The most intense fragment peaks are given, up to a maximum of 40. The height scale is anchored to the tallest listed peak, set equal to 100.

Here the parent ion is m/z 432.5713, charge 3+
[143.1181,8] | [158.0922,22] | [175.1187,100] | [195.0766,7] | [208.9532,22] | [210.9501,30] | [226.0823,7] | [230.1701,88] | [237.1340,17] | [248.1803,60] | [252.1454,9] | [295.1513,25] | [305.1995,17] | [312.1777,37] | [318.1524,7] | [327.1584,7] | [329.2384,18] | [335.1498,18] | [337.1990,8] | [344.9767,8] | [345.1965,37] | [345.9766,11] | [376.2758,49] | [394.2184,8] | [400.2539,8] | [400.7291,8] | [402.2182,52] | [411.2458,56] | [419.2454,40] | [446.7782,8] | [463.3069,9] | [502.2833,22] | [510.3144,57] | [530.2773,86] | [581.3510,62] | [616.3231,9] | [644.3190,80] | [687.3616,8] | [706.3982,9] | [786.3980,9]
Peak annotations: [(158.09, "y1-NH3"), (175.12, "y1"), (230.17, "intact tag"), (237.13, "internal-VH"), (295.15, "y2-NH3"), (312.18, "y2"), (345.20, "b1"), (394.22, "y3-NH3"), (402.22, "b2"), (411.25, "y3"), (502.28, "a3"), (510.31, "y4"), (530.28, "b3"), (581.35, "y5"), (616.32, "a4"), (644.32, "b4"), (786.40, "b6")]
Possible sequences:
  [+229.1629]-N[+0.9840]GQNAAVVHR	confident, 99%
Chemical formula: C51[13C]4H91N18[15N]O17
Bond coverage: 9 of 9
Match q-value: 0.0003
Observed mass: 1294.692 Da
Residues whose order the peaks leave open: none

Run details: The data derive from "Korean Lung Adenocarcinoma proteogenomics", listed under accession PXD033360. Biological source: Homo sapiens. Sample conditions: material: lung tissue; clinical group: never-smoker lung adenocarcinoma without EGFR or ALK alteration; extract: tryptic peptides, high-pH reversed-phase fraction, global proteome; fraction: 12. Protein cleavage by trypsin. The instrument was Q Exactive, and the fragmentation method was HCD.